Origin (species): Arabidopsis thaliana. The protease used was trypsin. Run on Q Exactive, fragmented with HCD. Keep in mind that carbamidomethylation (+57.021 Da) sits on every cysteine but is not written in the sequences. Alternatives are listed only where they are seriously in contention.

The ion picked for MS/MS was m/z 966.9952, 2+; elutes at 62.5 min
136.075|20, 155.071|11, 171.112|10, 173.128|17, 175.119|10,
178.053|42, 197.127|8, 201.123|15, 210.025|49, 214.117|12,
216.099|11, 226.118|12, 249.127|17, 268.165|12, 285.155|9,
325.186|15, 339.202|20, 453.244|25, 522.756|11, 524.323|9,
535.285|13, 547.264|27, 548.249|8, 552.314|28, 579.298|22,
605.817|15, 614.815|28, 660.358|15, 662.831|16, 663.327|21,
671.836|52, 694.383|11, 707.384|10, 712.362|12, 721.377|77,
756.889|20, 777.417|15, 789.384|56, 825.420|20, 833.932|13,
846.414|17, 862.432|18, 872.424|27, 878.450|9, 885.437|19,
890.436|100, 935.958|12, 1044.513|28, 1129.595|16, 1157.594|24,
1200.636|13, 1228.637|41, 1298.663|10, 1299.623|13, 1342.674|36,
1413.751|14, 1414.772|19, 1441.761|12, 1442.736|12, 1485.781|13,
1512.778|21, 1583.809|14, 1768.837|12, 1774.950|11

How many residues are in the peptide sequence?
Length: 18 residues.

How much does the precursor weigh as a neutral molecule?
Taking the proton mass 1.00728 off the m/z and then multiplying by 2 gives 1931.976 Da.

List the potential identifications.
FRQDIETPGLANVAATVM
Confidence: confident

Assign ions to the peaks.
890.436 = b7, 721.377 = b13^2, 789.384 = b6, 671.836 = b12^2, 1228.637 = b11, 1342.674 = b12, 1044.513 = b9, 614.815 = b11^2, 552.314 = int. PGLANV, 547.264 = b4, 872.424 = b7-H2O, 453.244 = int. PGLAN, 1157.594 = b10, 579.298 = b10^2, 1512.778 = b14, 663.327 = b12-NH3^2, 339.202 = int. PGLA, 756.889 = b14^2, 249.127 = y2, 173.128 = int. TV-CO, 662.831 = b12-H2O^2, 1129.595 = a10, 201.123 = int. TV, 660.358 = b5, 605.817 = b11-H2O^2, 1583.809 = b15, 1413.751 = a13, 1200.636 = a11, 833.932 = b16-H2O^2, 214.117 = int. NV, 1441.761 = b13, 268.165 = int. PGL, 712.362 = b13-H2O^2, 522.756 = b9^2, 171.112 = int. GL, 285.155 = int. ANV

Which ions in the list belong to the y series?
y2.

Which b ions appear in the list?
b4, b5, b6, b7, b9, b10, b11, b12, b13, b14 and b15.

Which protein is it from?
Probable 2,3-bisphosphoglycerate-independent phosphoglycerate mutase 2 (PGM2, Q9M9K1), residues 522 to 539; it is shared, with other genes numbering 1.

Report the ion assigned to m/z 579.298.
Peak at m/z 579.298, assigned b10^2: the first 10 residues (FRQDIETPGL), charge 2+.